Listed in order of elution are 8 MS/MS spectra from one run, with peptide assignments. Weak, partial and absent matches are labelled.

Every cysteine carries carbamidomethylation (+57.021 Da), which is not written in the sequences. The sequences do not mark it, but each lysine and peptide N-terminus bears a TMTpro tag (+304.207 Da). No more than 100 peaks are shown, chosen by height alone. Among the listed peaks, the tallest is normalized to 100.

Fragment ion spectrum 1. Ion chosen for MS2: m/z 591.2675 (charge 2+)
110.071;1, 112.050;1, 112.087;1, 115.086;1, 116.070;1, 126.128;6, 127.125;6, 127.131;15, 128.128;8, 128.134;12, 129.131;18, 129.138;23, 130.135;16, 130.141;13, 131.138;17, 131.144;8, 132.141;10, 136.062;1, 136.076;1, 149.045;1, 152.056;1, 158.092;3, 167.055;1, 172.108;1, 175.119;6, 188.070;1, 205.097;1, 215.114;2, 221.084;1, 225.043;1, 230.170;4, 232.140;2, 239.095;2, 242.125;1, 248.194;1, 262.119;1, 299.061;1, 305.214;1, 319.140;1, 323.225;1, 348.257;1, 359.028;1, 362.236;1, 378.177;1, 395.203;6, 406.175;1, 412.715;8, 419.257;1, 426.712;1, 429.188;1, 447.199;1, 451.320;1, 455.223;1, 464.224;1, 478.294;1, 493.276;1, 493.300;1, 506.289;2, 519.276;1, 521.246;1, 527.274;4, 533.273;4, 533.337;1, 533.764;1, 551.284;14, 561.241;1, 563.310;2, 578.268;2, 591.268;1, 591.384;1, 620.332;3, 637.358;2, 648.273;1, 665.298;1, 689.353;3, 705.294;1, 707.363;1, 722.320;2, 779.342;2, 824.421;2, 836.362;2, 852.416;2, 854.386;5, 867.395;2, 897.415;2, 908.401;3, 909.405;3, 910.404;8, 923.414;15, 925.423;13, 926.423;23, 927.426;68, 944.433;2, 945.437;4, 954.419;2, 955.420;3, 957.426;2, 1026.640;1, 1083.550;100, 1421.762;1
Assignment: GGSGGS[+79.9663]YGR 90%
Marked peaks:
| m/z | ion |
|---|---|
| 112.087 | immonium R-NH3 |
| 126.128 | reporter |
| 127.125 | reporter |
| 127.131 | reporter |
| 128.128 | reporter |
| 128.134 | reporter |
| 129.131 | reporter |
| 129.138 | reporter |
| 130.135 | reporter |
| 130.141 | reporter |
| 131.138 | reporter |
| 131.144 | reporter |
| 132.141 | reporter |
| 136.076 | immonium Y |
| 158.092 | y1-NH3 |
| 175.119 | y1 |
| 215.114 | y2-NH3 |
| 232.140 | y2 |
| 305.214 | whole tag |
| 362.236 | b1 |
| 378.177 | y3-NH3 |
| 395.203 | y3 |
| 419.257 | b2 |
| 464.224 | y4-H3PO4 |
| 478.294 | a3 |
| 506.289 | b3 |
| 521.246 | y5-H3PO4 |
| 563.310 | b4 |
| 578.268 | y6-H3PO4 |
| 591.268 | parent^2 |
| 620.332 | b5 |
| 665.298 | y7-H3PO4 |
| 689.353 | b6-H3PO4 |
| 722.320 | y8-H3PO4 |
| 852.416 | b7-H3PO4 |

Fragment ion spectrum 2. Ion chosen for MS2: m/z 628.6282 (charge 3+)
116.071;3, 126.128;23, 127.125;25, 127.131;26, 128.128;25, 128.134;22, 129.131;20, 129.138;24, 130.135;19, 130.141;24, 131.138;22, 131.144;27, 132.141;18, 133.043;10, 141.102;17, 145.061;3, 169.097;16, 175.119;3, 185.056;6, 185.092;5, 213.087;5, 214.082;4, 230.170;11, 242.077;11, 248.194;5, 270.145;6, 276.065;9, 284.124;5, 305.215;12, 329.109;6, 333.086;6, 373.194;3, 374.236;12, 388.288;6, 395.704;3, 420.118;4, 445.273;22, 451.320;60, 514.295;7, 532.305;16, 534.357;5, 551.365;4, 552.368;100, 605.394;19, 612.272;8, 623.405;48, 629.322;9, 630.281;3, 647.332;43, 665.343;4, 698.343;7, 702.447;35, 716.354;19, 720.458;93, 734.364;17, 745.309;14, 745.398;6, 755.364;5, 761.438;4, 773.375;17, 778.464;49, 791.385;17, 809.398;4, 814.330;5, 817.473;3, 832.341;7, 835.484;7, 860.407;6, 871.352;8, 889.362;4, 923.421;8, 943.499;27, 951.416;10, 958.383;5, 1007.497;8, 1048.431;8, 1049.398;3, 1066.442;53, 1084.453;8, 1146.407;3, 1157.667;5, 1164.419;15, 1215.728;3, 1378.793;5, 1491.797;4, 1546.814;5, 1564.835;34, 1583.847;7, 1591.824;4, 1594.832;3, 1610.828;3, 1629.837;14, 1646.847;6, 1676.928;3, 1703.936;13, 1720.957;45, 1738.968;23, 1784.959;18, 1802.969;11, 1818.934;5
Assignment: S[+79.9663]ASDSGCDPATK 98%
Marked peaks:
| m/z | ion |
|---|---|
| 126.128 | reporter |
| 127.125 | reporter |
| 127.131 | reporter |
| 128.128 | reporter |
| 128.134 | reporter |
| 129.131 | reporter |
| 129.138 | reporter |
| 130.135 | reporter |
| 130.141 | reporter |
| 131.138 | reporter |
| 131.144 | reporter |
| 132.141 | reporter |
| 133.043 | immonium C(cam) |
| 141.102 | int(PA-CO) |
| 145.061 | int(SG) |
| 169.097 | int(PA) |
| 185.092 | int(DP-CO) |
| 213.087 | int(DP) |
| 270.145 | int(PAT) |
| 276.065 | int(CD) |
| 284.124 | int(DPA) |
| 305.215 | whole tag |
| 333.086 | int(GCD) |
| 420.118 | int(DSGC) |
| 445.273 | b2-H3PO4 |
| 451.320 | y1 |
| 532.305 | b3-H3PO4 |
| 534.357 | y2-H2O |
| 552.368 | y2 |
| 605.394 | y3-H2O |
| 612.272 | b3-H2O |
| 623.405 | y3 |
| 630.281 | b3 |
| 647.332 | b4-H3PO4 |
| 702.447 | y4-H2O |
| 720.458 | y4 |
| 734.364 | b5-H3PO4 |
| 745.309 | b4 |
| 791.385 | b6-H3PO4 |
| 814.330 | b5-H2O |
| 817.473 | y5-H2O |
| 832.341 | b5 |
| 835.484 | y5 |
| 871.352 | b6-H2O |
| 889.362 | b6 |
| 951.416 | b7-H3PO4 |
| 1049.398 | b7 |
| 1066.442 | b8-H3PO4 |
| 1146.407 | b8-H2O |
| 1164.419 | b8 |

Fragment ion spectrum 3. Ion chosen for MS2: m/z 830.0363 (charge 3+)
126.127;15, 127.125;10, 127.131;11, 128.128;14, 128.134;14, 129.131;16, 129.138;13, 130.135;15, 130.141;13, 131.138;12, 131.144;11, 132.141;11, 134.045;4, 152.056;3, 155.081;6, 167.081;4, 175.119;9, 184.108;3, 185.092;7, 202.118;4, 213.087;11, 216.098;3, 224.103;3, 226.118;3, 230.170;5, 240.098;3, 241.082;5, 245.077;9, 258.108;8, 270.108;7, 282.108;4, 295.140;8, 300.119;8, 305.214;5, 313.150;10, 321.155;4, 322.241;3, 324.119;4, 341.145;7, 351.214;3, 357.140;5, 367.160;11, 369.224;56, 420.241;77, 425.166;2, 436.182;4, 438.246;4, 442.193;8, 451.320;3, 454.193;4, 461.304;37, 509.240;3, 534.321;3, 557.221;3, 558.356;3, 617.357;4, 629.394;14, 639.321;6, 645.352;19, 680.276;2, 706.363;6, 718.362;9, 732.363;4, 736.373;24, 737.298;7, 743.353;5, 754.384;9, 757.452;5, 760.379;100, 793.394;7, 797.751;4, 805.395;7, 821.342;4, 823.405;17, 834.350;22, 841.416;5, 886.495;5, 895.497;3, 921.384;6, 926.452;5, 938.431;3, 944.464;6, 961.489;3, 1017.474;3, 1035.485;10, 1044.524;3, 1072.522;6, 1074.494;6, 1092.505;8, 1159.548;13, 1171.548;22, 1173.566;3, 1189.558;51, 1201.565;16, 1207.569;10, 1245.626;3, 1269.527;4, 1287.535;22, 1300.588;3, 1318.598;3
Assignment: DPQDPSQEPGPDSPGGSS[+79.9663]PPR 95%
Marked peaks:
| m/z | ion |
|---|---|
| 126.127 | reporter |
| 127.125 | reporter |
| 127.131 | reporter |
| 128.128 | reporter |
| 128.134 | reporter |
| 129.131 | reporter |
| 129.138 | reporter |
| 130.135 | reporter |
| 130.141 | reporter |
| 131.138 | reporter |
| 131.144 | reporter |
| 132.141 | reporter |
| 155.081 | int(PG) |
| 167.081 | int(PS-H2O) |
| 175.119 | y1 |
| 185.092 | int(PS) |
| 213.087 | int(DP) |
| 216.098 | int(SQ) |
| 226.118 | int(PQ) |
| 240.098 | int(QE-H2O) |
| 258.108 | int(QE) |
| 270.108 | int(GPD) |
| 282.108 | int(DPS-H2O) |
| 295.140 | int(PSQ-H2O) |
| 300.119 | int(DPS) |
| 305.214 | whole tag |
| 313.150 | int(PSQ) |
| 341.145 | int(PQD) |
| 351.214 | y3-H2O |
| 357.140 | int(GPDS) |
| 367.160 | int(PGPD) |
| 369.224 | y3 |
| 420.241 | b1 |
| 438.246 | y4-H3PO4 |
| 442.193 | int(PSQE) |
| 454.193 | int(PGPDS) |
| 617.357 | a3 |
| 639.321 | y7-H3PO4 |
| 645.352 | b3 |
| 680.276 | y6 |
| 736.373 | y8-H3PO4 |
| 737.298 | y7 |
| 743.353 | b4-NH3 |
| 760.379 | b4 |
| 823.405 | y9-H3PO4 |
| 834.350 | y8 |
| 921.384 | y9 |
| 926.452 | b6-H2O |
| 938.431 | y10-H3PO4 |
| 944.464 | b6 |
| 1035.485 | y11-H3PO4 |
| 1044.524 | a7 |
| 1072.522 | b7 |
| 1092.505 | y12-H3PO4 |
| 1173.566 | a8 |
| 1189.558 | y13-H3PO4 |
| 1201.565 | b8 |
| 1269.527 | y13-H2O |
| 1287.535 | y13 |
| 1318.598 | y14-H3PO4 |

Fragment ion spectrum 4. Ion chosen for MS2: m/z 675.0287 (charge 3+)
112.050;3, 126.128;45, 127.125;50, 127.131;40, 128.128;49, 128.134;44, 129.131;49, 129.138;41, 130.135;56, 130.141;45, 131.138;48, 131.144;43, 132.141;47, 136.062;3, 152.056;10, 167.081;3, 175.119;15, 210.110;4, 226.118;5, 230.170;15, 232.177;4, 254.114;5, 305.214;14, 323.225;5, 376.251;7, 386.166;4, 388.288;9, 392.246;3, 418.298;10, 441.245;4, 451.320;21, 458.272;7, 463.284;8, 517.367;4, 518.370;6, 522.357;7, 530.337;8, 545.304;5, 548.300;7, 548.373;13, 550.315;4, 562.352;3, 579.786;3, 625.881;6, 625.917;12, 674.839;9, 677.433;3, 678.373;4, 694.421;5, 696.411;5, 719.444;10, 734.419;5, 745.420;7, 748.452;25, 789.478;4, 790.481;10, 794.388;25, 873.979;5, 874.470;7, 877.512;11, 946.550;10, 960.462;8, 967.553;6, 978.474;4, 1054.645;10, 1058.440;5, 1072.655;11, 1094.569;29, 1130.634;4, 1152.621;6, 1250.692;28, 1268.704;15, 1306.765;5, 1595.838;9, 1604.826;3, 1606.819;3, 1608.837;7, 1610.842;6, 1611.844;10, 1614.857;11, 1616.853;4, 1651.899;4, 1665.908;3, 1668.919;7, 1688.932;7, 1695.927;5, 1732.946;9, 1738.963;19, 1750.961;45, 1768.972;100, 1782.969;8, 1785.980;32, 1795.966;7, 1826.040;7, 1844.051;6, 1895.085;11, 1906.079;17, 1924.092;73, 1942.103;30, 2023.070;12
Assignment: ASSS[+79.9663]KESLSPSVR 85%; another sequence or form 15%
Marked peaks:
| m/z | ion |
|---|---|
| 126.128 | reporter |
| 127.125 | reporter |
| 127.131 | reporter |
| 128.128 | reporter |
| 128.134 | reporter |
| 129.131 | reporter |
| 129.138 | reporter |
| 130.135 | reporter |
| 130.141 | reporter |
| 131.138 | reporter |
| 131.144 | reporter |
| 132.141 | reporter |
| 175.119 | y1 |
| 305.214 | whole tag |
| 376.251 | b1 |
| 441.245 | y4-NH3 |
| 458.272 | y4 |
| 463.284 | b2 |
| 545.304 | y5 |
| 550.315 | b3 |
| 734.419 | b9-H3PO4^2 |
| 745.420 | y7 |
| 874.470 | y8 |
| 1306.765 | y9 |
| 2023.070 | parent |

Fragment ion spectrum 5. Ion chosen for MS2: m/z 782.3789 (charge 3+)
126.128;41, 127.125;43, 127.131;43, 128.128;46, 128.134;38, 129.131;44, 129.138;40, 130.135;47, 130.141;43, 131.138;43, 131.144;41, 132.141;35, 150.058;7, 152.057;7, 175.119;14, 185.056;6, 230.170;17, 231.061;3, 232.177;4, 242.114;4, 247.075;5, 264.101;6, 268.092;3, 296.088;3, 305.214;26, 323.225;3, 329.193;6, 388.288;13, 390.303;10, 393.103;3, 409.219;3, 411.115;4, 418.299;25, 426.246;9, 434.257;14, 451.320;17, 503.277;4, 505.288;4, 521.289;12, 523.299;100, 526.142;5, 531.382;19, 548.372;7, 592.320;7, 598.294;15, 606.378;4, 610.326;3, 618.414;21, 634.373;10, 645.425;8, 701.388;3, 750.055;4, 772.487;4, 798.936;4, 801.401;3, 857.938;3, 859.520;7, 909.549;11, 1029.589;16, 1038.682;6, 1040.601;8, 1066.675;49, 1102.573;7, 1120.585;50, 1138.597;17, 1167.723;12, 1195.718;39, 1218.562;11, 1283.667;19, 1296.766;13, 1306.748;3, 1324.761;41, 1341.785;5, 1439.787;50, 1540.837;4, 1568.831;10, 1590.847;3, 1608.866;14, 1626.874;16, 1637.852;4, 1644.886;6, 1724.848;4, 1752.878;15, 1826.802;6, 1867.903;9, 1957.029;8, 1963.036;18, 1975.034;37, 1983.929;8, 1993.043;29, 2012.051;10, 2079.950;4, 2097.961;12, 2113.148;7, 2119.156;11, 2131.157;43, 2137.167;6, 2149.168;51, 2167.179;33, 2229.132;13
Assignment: IISPGSST[+79.9663]PSSTRS[+79.9663]PPPGR 50%; IISPGSS[+79.9663]TPSSTRS[+79.9663]PPPGR 20%; IISPGSST[+79.9663]PSS[+79.9663]TRSPPPGR 5%; IISPGSST[+79.9663]PS[+79.9663]STRSPPPGR 5%; another sequence or form 20%
The doubt is over which residue is modified.
Marked peaks under the best match:
| m/z | ion |
|---|---|
| 126.128 | reporter |
| 127.125 | reporter |
| 127.131 | reporter |
| 128.128 | reporter |
| 128.134 | reporter |
| 129.131 | reporter |
| 129.138 | reporter |
| 130.135 | reporter |
| 130.141 | reporter |
| 131.138 | reporter |
| 131.144 | reporter |
| 132.141 | reporter |
| 175.119 | y1 |
| 242.114 | int(SPG) |
| 305.214 | whole tag |
| 329.193 | y3 |
| 390.303 | a1 |
| 409.219 | y4-NH3 |
| 418.299 | b1 |
| 426.246 | y4 |
| 523.299 | y5 |
| 531.382 | b2 |
| 592.320 | y6-H3PO4 |
| 618.414 | b3 |
| 772.487 | b5 |
| 859.520 | b6 |
| 1029.589 | b8-H3PO4 |
| 1120.585 | y11-H3PO4 |
| 1218.562 | y11 |
| 1724.848 | b14-H3PO4 |

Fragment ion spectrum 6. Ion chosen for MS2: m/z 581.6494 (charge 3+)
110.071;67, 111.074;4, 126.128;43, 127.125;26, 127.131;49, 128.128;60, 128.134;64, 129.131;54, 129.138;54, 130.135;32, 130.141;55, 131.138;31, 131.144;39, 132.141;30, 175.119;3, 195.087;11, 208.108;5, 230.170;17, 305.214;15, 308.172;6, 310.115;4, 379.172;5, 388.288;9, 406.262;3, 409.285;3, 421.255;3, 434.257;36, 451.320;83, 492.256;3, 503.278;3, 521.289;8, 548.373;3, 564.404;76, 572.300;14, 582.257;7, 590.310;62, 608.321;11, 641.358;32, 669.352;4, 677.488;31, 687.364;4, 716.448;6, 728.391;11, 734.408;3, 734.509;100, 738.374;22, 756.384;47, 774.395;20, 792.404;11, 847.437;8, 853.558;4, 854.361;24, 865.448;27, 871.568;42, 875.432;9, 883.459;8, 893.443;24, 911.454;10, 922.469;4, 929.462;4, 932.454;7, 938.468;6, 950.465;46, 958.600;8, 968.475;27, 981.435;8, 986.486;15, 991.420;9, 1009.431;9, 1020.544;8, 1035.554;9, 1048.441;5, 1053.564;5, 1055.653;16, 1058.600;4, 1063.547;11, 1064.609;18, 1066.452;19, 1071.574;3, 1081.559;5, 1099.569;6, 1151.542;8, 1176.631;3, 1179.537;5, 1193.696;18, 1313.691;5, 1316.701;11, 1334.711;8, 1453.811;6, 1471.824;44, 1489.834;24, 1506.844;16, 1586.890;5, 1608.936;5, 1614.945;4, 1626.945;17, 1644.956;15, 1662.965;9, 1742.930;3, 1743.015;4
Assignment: ESS[+79.9663]PSHGLLK 98%
Marked peaks:
| m/z | ion |
|---|---|
| 110.071 | immonium H |
| 111.074 | immonium H isotope |
| 126.128 | reporter |
| 127.125 | reporter |
| 127.131 | reporter |
| 128.128 | reporter |
| 128.134 | reporter |
| 129.131 | reporter |
| 129.138 | reporter |
| 130.135 | reporter |
| 130.141 | reporter |
| 131.138 | reporter |
| 131.144 | reporter |
| 132.141 | reporter |
| 195.087 | int(HG) |
| 305.214 | whole tag |
| 308.172 | int(HGL) |
| 379.172 | int(PSHG) |
| 406.262 | a1 |
| 421.255 | int(HGLL) |
| 434.257 | b1 |
| 451.320 | y1 |
| 492.256 | int(PSHGL) |
| 503.278 | b2-H2O |
| 521.289 | b2 |
| 564.404 | y2 |
| 590.310 | b3-H3PO4 |
| 677.488 | y3 |
| 687.364 | b4-H3PO4 |
| 734.509 | y4 |
| 774.395 | b5-H3PO4 |
| 854.361 | b5-H2O |
| 871.568 | y5 |
| 911.454 | b6-H3PO4 |
| 958.600 | y6 |
| 968.475 | b7-H3PO4 |
| 981.435 | a6 |
| 991.420 | b6-H2O |
| 1009.431 | b6 |
| 1048.441 | b7-H2O |
| 1055.653 | y7 |
| 1066.452 | b7 |
| 1081.559 | b8-H3PO4 |
| 1151.542 | a8 |
| 1179.537 | b8 |
| 1742.930 | parent |

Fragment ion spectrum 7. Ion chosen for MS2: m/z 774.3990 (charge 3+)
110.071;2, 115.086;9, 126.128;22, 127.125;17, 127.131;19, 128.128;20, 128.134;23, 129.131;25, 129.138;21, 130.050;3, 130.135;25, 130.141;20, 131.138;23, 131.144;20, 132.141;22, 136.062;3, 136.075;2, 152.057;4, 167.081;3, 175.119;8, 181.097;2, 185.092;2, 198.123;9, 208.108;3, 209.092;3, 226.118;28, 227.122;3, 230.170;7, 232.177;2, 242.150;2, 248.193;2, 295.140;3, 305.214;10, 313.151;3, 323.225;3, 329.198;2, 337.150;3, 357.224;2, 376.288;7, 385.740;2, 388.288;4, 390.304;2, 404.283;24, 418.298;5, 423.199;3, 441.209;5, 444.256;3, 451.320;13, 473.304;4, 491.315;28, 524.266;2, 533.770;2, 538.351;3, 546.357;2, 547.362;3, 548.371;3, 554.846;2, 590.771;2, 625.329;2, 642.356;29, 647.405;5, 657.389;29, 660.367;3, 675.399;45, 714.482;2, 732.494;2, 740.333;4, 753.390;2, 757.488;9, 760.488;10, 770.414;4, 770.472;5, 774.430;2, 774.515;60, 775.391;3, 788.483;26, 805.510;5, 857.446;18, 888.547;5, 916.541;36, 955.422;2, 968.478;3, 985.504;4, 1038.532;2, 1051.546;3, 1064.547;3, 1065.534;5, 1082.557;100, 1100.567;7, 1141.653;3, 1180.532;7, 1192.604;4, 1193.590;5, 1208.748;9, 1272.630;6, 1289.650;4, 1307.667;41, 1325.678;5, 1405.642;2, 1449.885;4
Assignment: VSPSIQPQPQSQPTSLS[+79.9663]R 70%; VSPSIQPQPQSQPTS[+79.9663]LSR 30%
The doubt is over which residue is modified.
Marked peaks under the best match:
| m/z | ion |
|---|---|
| 126.128 | reporter |
| 127.125 | reporter |
| 127.131 | reporter |
| 128.128 | reporter |
| 128.134 | reporter |
| 129.131 | reporter |
| 129.138 | reporter |
| 130.135 | reporter |
| 130.141 | reporter |
| 131.138 | reporter |
| 131.144 | reporter |
| 132.141 | reporter |
| 167.081 | int(SP-H2O) |
| 175.119 | y1 |
| 185.092 | int(SP) |
| 198.123 | int(QP-CO) |
| 226.118 | int(QP) |
| 227.122 | int(QP) isotope |
| 242.150 | int(IQ) |
| 295.140 | int(PQS-H2O) |
| 305.214 | whole tag |
| 313.151 | int(PQS) |
| 357.224 | y3-H3PO4 |
| 376.288 | a1 |
| 404.283 | b1 |
| 441.209 | int(QPQS) |
| 444.256 | y4-H3PO4 |
| 473.304 | b2-H2O |
| 491.315 | b2 |
| 590.771 | y10^2 |
| 642.356 | y6-H3PO4 |
| 647.405 | a4 |
| 657.389 | b4-H2O |
| 675.399 | b4 |
| 740.333 | y6 |
| 760.488 | a5 |
| 770.414 | y7-H3PO4 |
| 770.472 | b5-H2O |
| 788.483 | b5 |
| 857.446 | y8-H3PO4 |
| 888.547 | a6 |
| 916.541 | b6 |
| 955.422 | y8 |
| 985.504 | y9-H3PO4 |
| 1082.557 | y10-H3PO4 |
| 1141.653 | b8 |
| 1180.532 | y10 |
| 1307.667 | y12-H3PO4 |
| 1405.642 | y12 |

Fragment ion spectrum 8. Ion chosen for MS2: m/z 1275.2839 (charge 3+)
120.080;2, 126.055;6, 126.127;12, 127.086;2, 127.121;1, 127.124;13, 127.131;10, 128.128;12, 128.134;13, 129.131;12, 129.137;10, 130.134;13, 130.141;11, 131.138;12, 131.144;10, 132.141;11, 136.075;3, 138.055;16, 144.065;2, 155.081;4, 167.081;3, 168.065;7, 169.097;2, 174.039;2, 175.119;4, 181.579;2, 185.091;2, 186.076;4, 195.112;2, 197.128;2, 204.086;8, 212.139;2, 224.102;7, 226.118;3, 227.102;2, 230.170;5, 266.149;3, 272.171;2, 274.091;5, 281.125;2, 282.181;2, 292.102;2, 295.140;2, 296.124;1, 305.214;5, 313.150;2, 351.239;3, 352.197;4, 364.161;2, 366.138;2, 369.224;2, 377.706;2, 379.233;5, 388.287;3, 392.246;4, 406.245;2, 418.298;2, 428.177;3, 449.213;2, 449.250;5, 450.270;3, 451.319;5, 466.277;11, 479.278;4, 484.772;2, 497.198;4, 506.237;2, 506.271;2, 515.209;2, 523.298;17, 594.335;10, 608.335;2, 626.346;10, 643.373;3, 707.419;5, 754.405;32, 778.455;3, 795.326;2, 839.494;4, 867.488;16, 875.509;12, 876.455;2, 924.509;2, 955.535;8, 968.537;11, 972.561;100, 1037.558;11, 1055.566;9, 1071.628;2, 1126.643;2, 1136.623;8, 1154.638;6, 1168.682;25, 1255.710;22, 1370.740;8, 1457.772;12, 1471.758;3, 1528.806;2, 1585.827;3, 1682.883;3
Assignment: SSFQITSVTTDYEGPGS[+79.9663]PGASDSPVPPALAGPPPR 85%; SSFQITSVTTDY[+79.9663]EGPGSPGASDSPVPPALAGPPPR 10%
The doubt is over which residue is modified.
Marked peaks under the best match:
| m/z | ion |
|---|---|
| 120.080 | immonium F |
| 126.127 | reporter |
| 127.086 | int(GP-CO) |
| 127.121 | reporter |
| 127.124 | reporter |
| 127.131 | reporter |
| 128.128 | reporter |
| 128.134 | reporter |
| 129.131 | reporter |
| 129.137 | reporter |
| 130.134 | reporter |
| 130.141 | reporter |
| 131.138 | reporter |
| 131.144 | reporter |
| 132.141 | reporter |
| 136.075 | immonium Y |
| 155.081 | int(GP) |
| 167.081 | int(SP-H2O) |
| 169.097 | int(PA) |
| 175.119 | y1 |
| 185.091 | int(SP) |
| 195.112 | int(PP) |
| 197.128 | int(PV) |
| 226.118 | int(PGA) |
| 266.149 | int(PPA) |
| 272.171 | y2 |
| 282.181 | int(PAL) |
| 305.214 | whole tag |
| 313.150 | int(PGAS) |
| 352.197 | y3-NH3 |
| 369.224 | y3 |
| 379.233 | int(PPAL) |
| 392.246 | b1 |
| 428.177 | int(PGASD) |
| 449.250 | y4-NH3 |
| 450.270 | int(PPALA) |
| 466.277 | y4 |
| 479.278 | b2 |
| 506.271 | y5-NH3 |
| 515.209 | int(PGASDS) |
| 523.298 | y5 |
| 594.335 | y6 |
| 608.335 | b3-H2O |
| 626.346 | b3 |
| 707.419 | y7 |
| 754.405 | b4 |
| 778.455 | y8 |
| 839.494 | a5 |
| 867.488 | b5 |
| 875.509 | y9 |
| 876.455 | y19-H3PO4^2 |
| 955.535 | y10-NH3 |
| 968.537 | b6 |
| 972.561 | y10 |
| 1037.558 | b7-H2O |
| 1055.566 | b7 |
| 1071.628 | y11 |
| 1126.643 | a8 |
| 1136.623 | b8-H2O |
| 1154.638 | b8 |
| 1168.682 | y12 |
| 1255.710 | y13 |
| 1370.740 | y14 |
| 1457.772 | y15 |
| 1471.758 | b11 |
| 1528.806 | y16 |
| 1585.827 | y17 |
| 1682.883 | y18 |

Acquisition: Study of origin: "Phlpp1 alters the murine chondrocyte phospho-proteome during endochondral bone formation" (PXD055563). Taxonomy: Mus musculus. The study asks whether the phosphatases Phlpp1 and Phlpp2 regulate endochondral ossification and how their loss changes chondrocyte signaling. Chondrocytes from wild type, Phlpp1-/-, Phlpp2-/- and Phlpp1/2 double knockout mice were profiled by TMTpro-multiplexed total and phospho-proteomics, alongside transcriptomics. Conditions of this sample: material: chondrocytes; extract: phosphopeptide enriched (Fe-NTA); fraction: 10. The protease used was trypsin. For these measurements the instrument was Orbitrap Fusion Lumos.